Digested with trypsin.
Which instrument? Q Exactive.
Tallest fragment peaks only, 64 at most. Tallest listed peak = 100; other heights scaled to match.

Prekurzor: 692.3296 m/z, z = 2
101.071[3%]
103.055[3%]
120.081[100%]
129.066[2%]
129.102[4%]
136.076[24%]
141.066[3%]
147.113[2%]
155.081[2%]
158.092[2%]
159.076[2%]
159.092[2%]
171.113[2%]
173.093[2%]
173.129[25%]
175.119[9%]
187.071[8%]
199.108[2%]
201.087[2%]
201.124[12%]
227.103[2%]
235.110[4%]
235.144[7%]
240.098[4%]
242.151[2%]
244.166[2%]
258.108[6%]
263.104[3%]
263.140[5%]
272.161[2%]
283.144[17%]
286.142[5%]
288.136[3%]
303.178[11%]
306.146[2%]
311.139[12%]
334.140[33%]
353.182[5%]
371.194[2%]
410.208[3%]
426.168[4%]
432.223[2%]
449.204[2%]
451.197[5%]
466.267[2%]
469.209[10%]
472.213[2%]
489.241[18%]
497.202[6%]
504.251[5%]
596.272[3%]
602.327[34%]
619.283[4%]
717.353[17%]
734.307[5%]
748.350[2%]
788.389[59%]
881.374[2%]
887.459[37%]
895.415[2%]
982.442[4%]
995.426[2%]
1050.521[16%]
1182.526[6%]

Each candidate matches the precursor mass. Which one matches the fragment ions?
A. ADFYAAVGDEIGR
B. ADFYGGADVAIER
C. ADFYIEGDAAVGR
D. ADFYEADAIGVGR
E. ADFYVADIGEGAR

E fits best. Match counts for b and y ions: 6 for A, 6 for B, 6 for C, 6 for D and 14 for E.

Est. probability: 0.99
Explained peaks: 175.119 [y1], 303.178 [y3], 432.223 [y4], 489.241 [y5], 602.327 [y6], 717.353 [y7], 788.389 [y8], 887.459 [y9], 1050.521 [y10], 187.071 [b2], 334.140 [b3], 497.202 [b4], 596.272 [b5], 895.415 [b8], 158.092 [y1-NH3], 472.213 [y5-NH3], 159.076 [a2], 306.146 [a3], 469.209 [a4], 101.071 [int(GA-CO)], 129.066 [int(GA)], 171.113 [int(VA)], 235.110 [int(DF-CO)], 235.144 [int(YV-CO)], 240.098 [int(EGA-H2O)], 258.108 [int(EGA)], 263.104 [int(DF)], 263.140 [int(YV)], 283.144 [int(FY-CO)], 286.142 [int(VAD)], 311.139 [int(FY)], 410.208 [int(FYV)], 426.168 [int(DFY)], 449.204 [int(YVAD)], 120.081 [imm. F], 136.076 [imm. Y]